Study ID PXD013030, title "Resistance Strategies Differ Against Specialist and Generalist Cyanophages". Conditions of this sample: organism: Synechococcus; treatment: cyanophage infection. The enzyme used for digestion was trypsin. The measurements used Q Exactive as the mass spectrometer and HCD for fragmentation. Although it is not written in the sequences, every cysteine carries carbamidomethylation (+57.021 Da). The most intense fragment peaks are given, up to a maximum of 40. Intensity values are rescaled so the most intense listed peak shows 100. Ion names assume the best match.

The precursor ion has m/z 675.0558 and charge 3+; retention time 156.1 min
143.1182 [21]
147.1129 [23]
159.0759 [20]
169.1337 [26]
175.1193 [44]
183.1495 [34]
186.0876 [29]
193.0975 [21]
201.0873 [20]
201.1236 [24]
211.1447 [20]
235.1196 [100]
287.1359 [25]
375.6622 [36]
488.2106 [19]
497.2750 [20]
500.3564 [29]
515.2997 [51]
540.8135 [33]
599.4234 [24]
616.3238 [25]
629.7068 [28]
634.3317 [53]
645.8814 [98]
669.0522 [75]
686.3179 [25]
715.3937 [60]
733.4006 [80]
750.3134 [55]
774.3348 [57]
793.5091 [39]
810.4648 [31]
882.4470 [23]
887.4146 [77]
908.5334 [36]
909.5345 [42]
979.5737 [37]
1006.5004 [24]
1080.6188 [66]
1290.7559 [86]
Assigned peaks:
- y1 +R, 175.1193
- y4 +VLL, 500.3564
- y5 +V, 599.4234
- y7 +GH, 793.5091
- y8 +D, 908.5334
- y9 +A, 979.5737
- y10 +T, 1080.6188
- y10++, 540.8135
- y12 +PI, 1290.7559
- y12++, 645.8814
- b2 +HP, 235.1196
- b7, 634.3317
- b8 +V, 733.4006
- b7-H2O, 616.3238
- b8-H2O, 715.3937
- precursor-H2O+++, 669.0522
- internal AS, 159.0759
- internal PI-CO, 183.1495
- internal SL, 201.1236
- internal PI, 211.1447
- internal PGASLA, 497.2750
Peptide matches: {"HPGASLAVPITADGHVVLLR": "99%"}
Mods: none
Chemical formula: C91H151N27O25
Calculated mass: 2022.1374 Da
Cleavages seen: 10 of 19
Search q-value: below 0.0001
Precursor neutral mass: 2022.146 Da
Residues the ladder does not order: H1-P2, G3-A7, P9-I10, G14-H15, V17-L19